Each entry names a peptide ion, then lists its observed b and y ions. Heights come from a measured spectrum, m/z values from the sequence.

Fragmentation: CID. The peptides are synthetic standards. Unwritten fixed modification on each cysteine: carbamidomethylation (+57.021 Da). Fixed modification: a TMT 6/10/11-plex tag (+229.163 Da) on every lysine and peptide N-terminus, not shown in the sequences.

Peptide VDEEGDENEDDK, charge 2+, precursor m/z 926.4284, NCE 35
329.239 10 b1, 376.276 78 y1, 444.266 60 b2, 491.303 51 y2, 573.308 19 b3, 606.330 15 y3,
702.351 32 b4, 735.372 7 y4, 759.372 8 b5, 849.415 31 y5, 874.399 100 b6, 978.458 67 y6,
1003.442 21 b7, 1093.485 5 y7, 1117.485 6 b8, 1150.506 37 y8, 1246.527 15 b9, 1279.549 14 y9,
1361.554 71 b10, 1408.591 35 y10, 1476.581 82 b11, 1523.618 21 y11

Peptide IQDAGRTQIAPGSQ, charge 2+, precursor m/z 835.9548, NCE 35
343.254 11 b1, 388.183 37 y4, 459.220 13 y5, 471.313 8 b2, 550.307 13 b8++, 572.304 1 y6,
586.340 100 b3, 600.802 1 y12++, 606.849 24 b9++, 642.367 51 b10++, 657.377 6 b4, 664.831 1 y13++,
690.893 9 b11++, 700.362 1 y7, 714.398 6 b5, 719.404 13 b12++, 762.920 61 b13++, 801.410 3 y8,
870.500 5 b6, 957.511 2 y9, 971.547 3 b7, 1014.533 8 y10, 1085.570 86 y11, 1099.606 8 b8,
1200.597 8 y12, 1212.690 22 b9, 1283.727 62 b10, 1328.655 11 y13, 1437.801 2 b12, 1524.833 1 b13

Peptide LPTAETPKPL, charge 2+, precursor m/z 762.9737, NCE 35
229.155 2 y2, 343.254 44 b1, 440.307 1 b2, 541.355 4 b3, 586.413 2 y3, 591.850 8 y9++,
612.392 6 b4, 648.900 72 b8++, 683.465 36 y4, 697.426 42 b9++, 741.434 25 b5, 784.513 14 y5,
842.482 14 b6, 913.556 8 y6, 984.593 5 y7, 1085.640 3 y8, 1182.693 100 y9, 1296.793 4 b8

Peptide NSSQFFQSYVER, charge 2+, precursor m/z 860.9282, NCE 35
304.162 5 y2, 344.213 31 b1, 403.230 25 y3, 431.245 77 b2, 518.277 23 b3, 566.293 20 y4,
602.293 1 y9++, 645.809 10 y10++, 646.336 78 b4, 653.325 39 y5, 689.325 1 y11++, 781.384 30 y6,
793.404 100 b5, 928.452 59 y7, 940.473 63 b6, 1068.531 69 b7, 1075.521 68 y8, 1155.563 34 b8,
1203.579 31 y9, 1290.611 47 y10, 1318.627 22 b9, 1377.643 56 y11, 1417.695 23 b10, 1546.738 61 b11

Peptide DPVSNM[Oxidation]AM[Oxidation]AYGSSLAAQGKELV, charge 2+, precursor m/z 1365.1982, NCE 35
541.318 20 b3, 628.350 10 b4, 717.471 10 y4, 742.393 25 b5, 774.492 50 y5, 885.469 15 y15++,
889.429 20 b6, 902.551 30 y6, 960.466 15 b7, 973.588 70 y7, 1044.625 65 y8, 1107.501 20 b8,
1144.577 5 y20++, 1157.709 30 y9, 1178.538 20 b9, 1185.595 35 b19++, 1193.103 30 y21++, 1244.741 40 y10,
1250.117 35 b20++, 1306.659 70 b21++, 1331.773 30 y11, 1341.602 25 b10, 1388.795 100 y12, 1398.623 5 b11,
1485.655 5 b12, 1551.858 55 y13, 1622.895 55 y14, 1685.771 15 b14, 1756.808 10 b15, 1769.931 10 y15,
1827.845 15 b16, 1840.968 10 y16, 1955.904 15 b17

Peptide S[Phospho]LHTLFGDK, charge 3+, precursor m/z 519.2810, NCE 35
274.666 1 y3++, 324.159 21 b3++, 348.200 8 y4++, 374.683 40 b4++, 376.276 23 y1, 397.169 5 b1,
404.742 2 y5++, 431.225 53 b5++, 455.266 9 y6++, 491.303 65 y2, 504.759 58 b6++, 510.253 2 b2,
533.270 12 b7++, 548.324 89 y3, 580.337 6 y8++, 590.784 16 b8++, 647.312 13 b3, 695.393 100 y4,
808.477 13 y5, 909.524 6 y6

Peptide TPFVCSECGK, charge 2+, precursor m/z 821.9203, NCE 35
331.218 36 b1, 376.276 5 y1, 433.297 11 y2, 575.339 14 b3, 593.328 29 y3, 656.815 28 y9++,
674.407 18 b4, 722.370 11 y4, 809.402 19 y5, 834.438 5 b5, 921.470 2 b6, 969.433 47 y6,
1050.513 11 b7, 1068.502 21 y7, 1210.543 4 b8, 1215.570 4 y8, 1267.565 2 b9, 1312.623 100 y9

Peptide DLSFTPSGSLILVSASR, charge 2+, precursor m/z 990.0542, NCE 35
345.197 22 b1, 420.220 5 y4, 458.281 15 b2, 519.289 4 y5, 545.313 22 b3, 632.373 8 y6,
692.382 25 b4, 745.457 4 y7, 793.429 46 b5, 858.541 3 y8, 945.573 3 y9, 977.514 1 b7,
1002.594 5 y10, 1034.536 2 b8, 1089.626 5 y11, 1121.568 4 b9, 1186.679 100 y12, 1234.652 7 b10,
1287.727 28 y13, 1347.736 9 b11, 1434.795 15 y14, 1460.820 6 b12, 1521.827 19 y15, 1559.888 5 b13,
1634.911 11 y16, 1804.989 2 b16

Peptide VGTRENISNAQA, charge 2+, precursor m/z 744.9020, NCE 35
329.239 4 b1, 386.260 3 b2, 443.751 4 b6++, 487.308 2 b3, 490.226 1 y5, 500.293 4 b7++,
543.809 4 b8++, 552.276 3 y10++, 600.830 16 b9++, 636.349 26 b10++, 643.409 3 b4, 700.378 100 b11++,
717.353 2 y7, 772.451 3 b5, 886.494 2 b6, 999.578 5 b7, 1002.496 1 y9, 1086.610 3 b8,
1103.544 1 y10, 1160.565 10 y11, 1200.653 4 b9, 1271.691 6 b10

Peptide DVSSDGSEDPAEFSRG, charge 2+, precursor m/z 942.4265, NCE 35
345.197 6 b1, 444.266 3 b2, 466.241 5 y4, 531.298 2 b3, 618.330 1 b4, 733.357 34 b5,
763.373 100 y7, 790.378 1 b6, 877.410 2 b7, 878.400 9 y8, 904.910 3 b15++, 1006.453 4 b8,
1007.443 2 y9, 1121.480 78 b9, 1151.496 22 y11, 1266.523 1 y12, 1353.555 1 y13, 1418.612 3 b12,
1440.587 3 y14, 1539.656 2 y15

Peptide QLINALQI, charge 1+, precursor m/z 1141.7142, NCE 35
358.229 7 b1, 471.313 16 b2, 584.397 28 b3, 698.440 32 b4, 769.477 62 b5, 882.561 91 b6,
1010.620 100 b7

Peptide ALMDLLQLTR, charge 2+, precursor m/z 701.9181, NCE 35
276.167 2 y2, 301.207 18 b1, 372.242 3 y6++, 389.251 3 y3, 414.291 15 b2, 517.309 6 y4,
545.332 12 b3, 630.393 8 y5, 660.359 100 b4, 743.477 87 y6, 773.443 24 b5, 858.504 15 y7,
886.527 17 b6, 989.545 18 y8, 1014.586 19 b7, 1102.629 21 y9, 1127.670 10 b8, 1228.717 9 b9

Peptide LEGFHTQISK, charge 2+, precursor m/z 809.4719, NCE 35
343.254 22 b1, 376.276 77 y1, 403.253 3 y5++, 457.750 3 b6++, 463.308 85 y2, 471.782 7 y6++,
472.297 90 b2, 521.780 2 b7++, 529.318 30 b3, 545.316 3 y7++, 573.827 22 y8++, 576.392 47 y3,
578.322 5 b8++, 621.838 8 b9++, 638.348 22 y9++, 676.387 98 b4, 704.450 45 y4, 805.498 5 y5,
813.446 6 b5, 914.493 17 b6, 942.557 100 y6, 1042.552 55 b7, 1089.625 26 y7, 1146.647 65 y8,
1155.636 48 b8, 1242.668 62 b9, 1275.689 41 y9

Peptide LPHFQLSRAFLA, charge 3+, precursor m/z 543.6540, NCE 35
203.139 5 y2, 289.176 50 y5++, 343.254 23 b1, 350.207 2 y3, 362.721 29 b4++, 389.235 3 y7++,
421.245 6 y4, 426.750 69 b5++, 440.307 18 b2, 453.264 6 y8++, 483.292 21 b6++, 526.798 27 y9++,
577.366 87 b3, 604.859 11 b8++, 640.377 24 b9++, 643.854 15 y11++, 664.378 32 y6, 713.911 100 b10++,
724.434 8 b4, 770.453 39 b11++, 777.462 52 y7, 905.520 34 y8, 1052.589 13 y9